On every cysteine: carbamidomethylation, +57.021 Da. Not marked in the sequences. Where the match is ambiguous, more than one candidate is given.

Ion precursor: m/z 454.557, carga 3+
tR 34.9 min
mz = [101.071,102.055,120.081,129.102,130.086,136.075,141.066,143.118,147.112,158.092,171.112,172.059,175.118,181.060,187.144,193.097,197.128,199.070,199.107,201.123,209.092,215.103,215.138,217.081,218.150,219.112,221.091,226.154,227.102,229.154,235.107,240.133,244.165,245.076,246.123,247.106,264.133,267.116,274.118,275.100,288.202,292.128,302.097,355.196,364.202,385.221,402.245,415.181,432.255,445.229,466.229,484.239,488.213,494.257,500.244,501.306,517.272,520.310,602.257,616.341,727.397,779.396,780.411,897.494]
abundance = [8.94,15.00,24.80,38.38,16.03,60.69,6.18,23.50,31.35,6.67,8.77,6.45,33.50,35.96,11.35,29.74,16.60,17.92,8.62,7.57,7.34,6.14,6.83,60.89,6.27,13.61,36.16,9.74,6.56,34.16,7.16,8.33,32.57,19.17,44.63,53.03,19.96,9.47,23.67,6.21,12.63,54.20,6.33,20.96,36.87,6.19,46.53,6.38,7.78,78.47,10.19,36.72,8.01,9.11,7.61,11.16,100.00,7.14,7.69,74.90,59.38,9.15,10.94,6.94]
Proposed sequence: DEGYAVPEKEPK
Match probability: 99%
Calculated monoisotopic mass: 1360.6511 Da
Matched intensity: 35%
Protein match: rRNA-processing protein FYV7 (FYV7, Q12247)
Location: 42-53
Species: Saccharomyces cerevisiae
Order taken from the database: D1-E2, A5-V6, P7-E8, K9-E10
Fragment annotation: 102.055 = imm. E, 129.102 = y1-H2O, 130.086 = y1-NH3, 136.075 = imm. Y, 147.112 = y1, 217.081 = a2, 226.154 = y2-H2O, 244.165 = y2, 245.076 = b2, 292.128 = int GYA, 302.097 = b3, 355.196 = y3-H2O, 364.202 = y6^2+, 484.239 = int PEKE, 501.306 = y4, 727.397 = y6, 897.494 = y8

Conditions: This one is from Saccharomyces cerevisiae. Recorded for this sample: strain: S288c (ATCC 204508); material: tryptic digest of whole cells with spiked-in protein digests; spike-in mixture: sample 1. The protease here was trypsin. Peptides were fragmented with HCD and the spectra were recorded on Q Exactive.